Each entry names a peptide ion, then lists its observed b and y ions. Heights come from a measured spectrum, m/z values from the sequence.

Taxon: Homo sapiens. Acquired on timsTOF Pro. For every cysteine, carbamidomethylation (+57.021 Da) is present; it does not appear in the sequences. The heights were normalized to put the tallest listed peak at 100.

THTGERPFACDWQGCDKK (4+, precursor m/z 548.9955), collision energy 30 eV
<peak mz="239.114" i="25"/> b2
<peak mz="275.208" i="23"/> y2
<peak mz="340.162" i="17"/> b3
<peak mz="390.193" i="29"/> b7^2
<peak mz="390.235" i="9"/> y3
<peak mz="461.216" i="8"/> y7^2
<peak mz="463.728" i="8"/> b8^2
<peak mz="499.246" i="25"/> b9^2
<peak mz="526.226" i="19"/> b5
<peak mz="550.265" i="17"/> y4
<peak mz="579.261" i="14"/> b10^2
<peak mz="607.287" i="100"/> y5
<peak mz="636.775" i="21"/> b11^2
<peak mz="682.327" i="22"/> b6
<peak mz="729.815" i="13"/> b12^2
<peak mz="735.345" i="20"/> y6
<peak mz="756.324" i="10"/> y12^2
<peak mz="898.896" i="13"/> y14^2
<peak mz="921.425" i="3"/> y7
<peak mz="927.406" i="18"/> y15^2
<peak mz="1036.452" i="14"/> y8
<peak mz="1272.543" i="11"/> b11

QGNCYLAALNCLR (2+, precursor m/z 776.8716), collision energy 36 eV
<peak mz="300.130" i="30"/> b3
<peak mz="448.234" i="34"/> y3
<peak mz="460.161" i="38"/> b4
<peak mz="562.277" i="90"/> y4
<peak mz="623.224" i="34"/> b5
<peak mz="675.361" i="47"/> y5
<peak mz="736.308" i="21"/> b6
<peak mz="746.398" i="100"/> y6
<peak mz="807.345" i="21"/> b7
<peak mz="817.435" i="82"/> y7
<peak mz="878.383" i="34"/> b8
<peak mz="930.519" i="44"/> y8
<peak mz="991.467" i="26"/> b9
<peak mz="1093.582" i="21"/> y9
<peak mz="1253.613" i="43"/> y10

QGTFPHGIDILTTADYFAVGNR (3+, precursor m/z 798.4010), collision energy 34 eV
<peak mz="287.135" i="44"/> b3
<peak mz="289.162" i="35"/> y2
<peak mz="346.183" i="34"/> y3
<peak mz="434.203" i="25"/> b4
<peak mz="445.252" i="62"/> y4
<peak mz="477.227" i="32"/> b9^2
<peak mz="516.289" i="68"/> y5
<peak mz="531.256" i="34"/> b5
<peak mz="533.769" i="31"/> b10^2
<peak mz="557.270" i="38"/> y10^2
<peak mz="590.311" i="27"/> b11^2
<peak mz="607.794" i="43"/> y11^2
<peak mz="640.835" i="31"/> b12^2
<peak mz="663.357" i="100"/> y6
<peak mz="664.336" i="38"/> y12^2
<peak mz="691.359" i="66"/> b13^2
<peak mz="725.337" i="31"/> b7
<peak mz="726.878" i="12"/> b14^2
<peak mz="778.391" i="12"/> y14^2
<peak mz="784.391" i="29"/> b15^2
<peak mz="826.421" i="48"/> y7
<peak mz="838.421" i="6"/> b8
<peak mz="865.923" i="57"/> b16^2
<peak mz="931.973" i="33"/> y17^2
<peak mz="939.457" i="41"/> b17^2
<peak mz="941.448" i="54"/> y8
<peak mz="953.448" i="21"/> b9
<peak mz="974.976" i="25"/> b18^2
<peak mz="980.500" i="36"/> y18^2
<peak mz="1012.485" i="28"/> y9
<peak mz="1054.034" i="22"/> y19^2
<peak mz="1066.532" i="32"/> b10
<peak mz="1104.558" i="20"/> y20^2
<peak mz="1113.532" i="17"/> y10
<peak mz="1133.069" i="42"/> y21^2
<peak mz="1179.616" i="31"/> b11
<peak mz="1214.580" i="35"/> y11
<peak mz="1381.711" i="6"/> b13

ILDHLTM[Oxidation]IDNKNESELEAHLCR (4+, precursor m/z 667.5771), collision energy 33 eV
<peak mz="293.150" i="64"/> y4^2
<peak mz="328.668" i="56"/> y5^2
<peak mz="335.150" i="37"/> y2
<peak mz="393.190" i="70"/> y6^2
<peak mz="448.234" i="41"/> y3
<peak mz="449.732" i="24"/> y7^2
<peak mz="479.261" i="35"/> b4
<peak mz="514.253" i="16"/> y8^2
<peak mz="557.769" i="76"/> y9^2
<peak mz="585.293" i="33"/> y4
<peak mz="592.345" i="35"/> b5
<peak mz="622.290" i="31"/> y10^2
<peak mz="656.330" i="34"/> y5
<peak mz="679.312" i="100"/> y11^2
<peak mz="693.393" i="39"/> b6
<peak mz="712.864" i="33"/> b12^2
<peak mz="743.359" i="51"/> y12^2
<peak mz="777.385" i="33"/> b13^2
<peak mz="785.372" i="18"/> y6
<peak mz="800.381" i="29"/> y13^2
<peak mz="840.428" i="85"/> b7
<peak mz="857.894" i="41"/> y14^2
<peak mz="885.422" i="33"/> b15^2
<peak mz="898.456" i="53"/> y7
<peak mz="941.964" i="20"/> b16^2
<peak mz="953.512" i="22"/> b8
<peak mz="1006.486" i="28"/> b17^2
<peak mz="1027.499" i="32"/> y8
<peak mz="1038.478" i="7"/> y17^2
<peak mz="1068.539" i="16"/> b9
<peak mz="1114.531" i="49"/> y9
<peak mz="1182.582" i="38"/> b10
<peak mz="1243.574" i="20"/> y10

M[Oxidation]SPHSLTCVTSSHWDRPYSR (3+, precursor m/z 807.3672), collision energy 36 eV
<peak mz="332.127" i="47"/> b3
<peak mz="397.201" i="100"/> y6^2
<peak mz="469.186" i="12"/> b4
<peak mz="522.267" i="31"/> y4
<peak mz="556.218" i="64"/> b5
<peak mz="678.368" i="63"/> y5
<peak mz="876.400" i="40"/> y14^2
<peak mz="932.942" i="49"/> y15^2
<peak mz="976.458" i="75"/> y16^2
<peak mz="1093.513" i="47"/> y18^2

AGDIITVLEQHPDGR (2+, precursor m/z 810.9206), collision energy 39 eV
<peak mz="232.140" i="27"/> y2
<peak mz="244.093" i="74"/> b3
<peak mz="357.177" i="92"/> b4
<peak mz="444.220" i="57"/> y4
<peak mz="470.261" i="74"/> b5
<peak mz="571.309" i="36"/> b6
<peak mz="581.279" i="61"/> y5
<peak mz="670.377" i="52"/> b7
<peak mz="709.338" i="75"/> y6
<peak mz="783.461" i="25"/> b8
<peak mz="838.380" i="70"/> y7
<peak mz="912.504" i="13"/> b9
<peak mz="951.464" i="100"/> y8
<peak mz="1040.562" i="24"/> b10
<peak mz="1050.533" i="28"/> y9
<peak mz="1151.580" i="42"/> y10
<peak mz="1177.621" i="7"/> b11
<peak mz="1264.664" i="13"/> y11
<peak mz="1274.674" i="27"/> b12

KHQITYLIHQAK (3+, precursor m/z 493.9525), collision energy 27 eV
<peak mz="266.161" i="42"/> b2
<peak mz="298.679" i="94"/> y5^2
<peak mz="346.208" i="66"/> y3
<peak mz="394.220" i="66"/> b3
<peak mz="483.267" i="100"/> y4
<peak mz="487.277" i="70"/> y8^2
<peak mz="507.304" i="17"/> b4
<peak mz="567.825" i="24"/> b9^2
<peak mz="596.352" i="64"/> y5
<peak mz="608.352" i="10"/> b5
<peak mz="631.854" i="49"/> b10^2
<peak mz="676.378" i="49"/> y11^2
<peak mz="709.436" i="69"/> y6
<peak mz="771.415" i="25"/> b6
<peak mz="872.499" i="48"/> y7
<peak mz="884.499" i="31"/> b7
<peak mz="973.547" i="9"/> y8
<peak mz="997.583" i="58"/> b8